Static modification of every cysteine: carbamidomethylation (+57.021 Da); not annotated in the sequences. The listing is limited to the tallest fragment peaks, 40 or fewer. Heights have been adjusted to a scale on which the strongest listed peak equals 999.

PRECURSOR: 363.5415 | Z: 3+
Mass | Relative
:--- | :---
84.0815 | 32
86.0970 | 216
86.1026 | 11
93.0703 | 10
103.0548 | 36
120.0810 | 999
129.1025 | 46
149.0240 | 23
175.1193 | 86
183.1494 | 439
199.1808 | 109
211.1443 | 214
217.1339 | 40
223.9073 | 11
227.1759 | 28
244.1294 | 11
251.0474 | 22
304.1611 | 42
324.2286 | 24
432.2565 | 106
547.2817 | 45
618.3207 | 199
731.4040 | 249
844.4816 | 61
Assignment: FPIIADKER
P(correct): 0.99
Other possibilities: n/a
Molecular formula: C50H81N13O14 | Monoisotopic mass: 1087.6026 Da | Matched intensity: 95% | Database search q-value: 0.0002 | Species: Verticillium dahliae | Neutral mass: 1087.603 Da | Order not fixed by the main ion series: F1-P2
Ion assignments:
K-NH3 immonium	84.0815
L/I immonium	86.0970
F immonium	120.0810
y1	175.1193
int. PI-CO	183.1494
int. II-CO	199.1808
int. PI	211.1443
a2	217.1339
int. II	227.1759
int. DK	244.1294
y2	304.1611
int. PII	324.2286
y3	432.2565
y4	547.2817
y5	618.3207
y6	731.4040
y7	844.4816

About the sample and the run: Organism of origin: Verticillium dahliae JR2. The study examines how the transcription factor Vta3 of the tomato wilt fungus Verticillium dahliae controls virulence genes and the regulator Mtf1. For proteomics, GFP-Trap pull-downs from the wild type, a free-GFP strain and a Vta3-GFP strain tested whether Mtf1 co-purifies with Vta3. The sample: strain: JR2; material: mycelium; medium: potato dextrose medium; time: 5 days growth; extract: GFP-Trap pull-down eluate. Proteolytic enzyme: trypsin. Instrument for these spectra: Q Exactive HF. Where isotope peaks gave a fragment's charge, it was converted to its singly charged m/z.